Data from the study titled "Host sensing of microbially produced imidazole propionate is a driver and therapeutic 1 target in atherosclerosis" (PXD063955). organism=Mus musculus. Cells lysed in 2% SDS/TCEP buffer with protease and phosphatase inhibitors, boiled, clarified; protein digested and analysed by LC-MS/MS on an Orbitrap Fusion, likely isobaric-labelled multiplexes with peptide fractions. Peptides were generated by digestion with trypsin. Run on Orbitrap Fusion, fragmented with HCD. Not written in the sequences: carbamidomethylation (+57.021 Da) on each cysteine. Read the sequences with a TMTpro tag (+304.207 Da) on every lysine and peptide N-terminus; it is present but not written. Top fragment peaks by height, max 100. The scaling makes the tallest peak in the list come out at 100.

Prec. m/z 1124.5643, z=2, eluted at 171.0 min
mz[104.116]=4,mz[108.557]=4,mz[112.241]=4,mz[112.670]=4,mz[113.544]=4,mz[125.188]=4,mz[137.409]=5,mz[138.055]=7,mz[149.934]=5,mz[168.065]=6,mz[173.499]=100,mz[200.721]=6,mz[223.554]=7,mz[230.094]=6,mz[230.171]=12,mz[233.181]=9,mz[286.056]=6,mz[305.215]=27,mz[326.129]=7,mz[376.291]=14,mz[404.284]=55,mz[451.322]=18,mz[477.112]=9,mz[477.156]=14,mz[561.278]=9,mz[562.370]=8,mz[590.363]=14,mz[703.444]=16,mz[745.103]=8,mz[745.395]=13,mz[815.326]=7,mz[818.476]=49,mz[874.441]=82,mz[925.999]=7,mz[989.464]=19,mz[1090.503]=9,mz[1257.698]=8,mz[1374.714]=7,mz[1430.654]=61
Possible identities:
#1 VWLDPNETN(deam)EIANANSR - 0.99
Modifications: deamidation on N9; Elemental formula: C90[13C]7H151N25[15N]2O34; Calculated mass: 2247.1092 Da; Precursor mass error: +2.1 ppm; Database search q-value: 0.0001; Source protein: Large ribosomal subunit protein eL19 (Rpl19, P84099); Location: 22-38; Protein's organism: Mus musculus; Order taken from the database: P5-E7, I11-A12, N13-R17
Annotation: 305.215 intact tag, 376.291 a1, 404.284 b1, 561.278 y5, 562.370 a2, 590.363 b2, 703.444 b3, 745.395 y7, 818.476 b4, 874.441 y8, 989.464 y9, 1090.503 y10, 1430.654 y13